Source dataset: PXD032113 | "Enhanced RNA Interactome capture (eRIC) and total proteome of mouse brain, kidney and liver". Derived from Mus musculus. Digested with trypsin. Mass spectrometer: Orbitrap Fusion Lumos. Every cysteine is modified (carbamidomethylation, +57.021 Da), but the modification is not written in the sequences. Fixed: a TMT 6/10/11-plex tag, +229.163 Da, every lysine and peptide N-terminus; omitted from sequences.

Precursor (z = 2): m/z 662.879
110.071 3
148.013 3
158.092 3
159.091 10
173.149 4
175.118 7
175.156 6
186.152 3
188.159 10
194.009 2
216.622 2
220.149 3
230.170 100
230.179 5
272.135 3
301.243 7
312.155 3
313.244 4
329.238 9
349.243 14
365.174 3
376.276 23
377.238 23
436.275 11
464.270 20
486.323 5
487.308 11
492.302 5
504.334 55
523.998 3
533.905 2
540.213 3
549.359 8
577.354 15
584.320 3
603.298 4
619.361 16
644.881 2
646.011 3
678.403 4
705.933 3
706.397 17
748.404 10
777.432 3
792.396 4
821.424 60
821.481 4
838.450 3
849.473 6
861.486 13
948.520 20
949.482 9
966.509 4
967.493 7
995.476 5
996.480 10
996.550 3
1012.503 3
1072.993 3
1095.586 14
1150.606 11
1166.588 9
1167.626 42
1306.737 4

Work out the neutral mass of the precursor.
1323.743 Da, where the mass equals 2 times (m/z − 1.00728).

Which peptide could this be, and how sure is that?
FSLEDQK
Confidence in the match: 0.99

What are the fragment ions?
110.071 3 n/a
148.013 3 n/a
158.092 3 n/a
159.091 10 n/a
173.149 4 n/a
175.118 7 n/a
175.156 6 n/a
186.152 3 n/a
188.159 10 n/a
194.009 2 n/a
216.622 2 n/a
220.149 3 n/a
230.170 100 intact tag
230.179 5 n/a
272.135 3 n/a
301.243 7 n/a
312.155 3 n/a
313.244 4 n/a
329.238 9 n/a
349.243 14 a1
365.174 3 n/a
376.276 23 y1
377.238 23 b1
436.275 11 a2
464.270 20 b2
486.323 5 y2-H2O
487.308 11 y2-NH3
492.302 5 n/a
504.334 55 y2
523.998 3 n/a
533.905 2 n/a
540.213 3 n/a
549.359 8 a3
577.354 15 b3
584.320 3 n/a
603.298 4 n/a
619.361 16 y3
644.881 2 n/a
646.011 3 n/a
678.403 4 a4
705.933 3 n/a
706.397 17 b4
748.404 10 y4
777.432 3 n/a
792.396 4 n/a
821.424 60 b5
821.481 4 n/a
838.450 3 n/a
849.473 6 n/a
861.486 13 y5
948.520 20 y6
949.482 9 b6
966.509 4 n/a
967.493 7 n/a
995.476 5 n/a
996.480 10 n/a
996.550 3 n/a
1012.503 3 n/a
1072.993 3 n/a
1095.586 14 n/a
1150.606 11 n/a
1166.588 9 n/a
1167.626 42 n/a
1306.737 4 n/a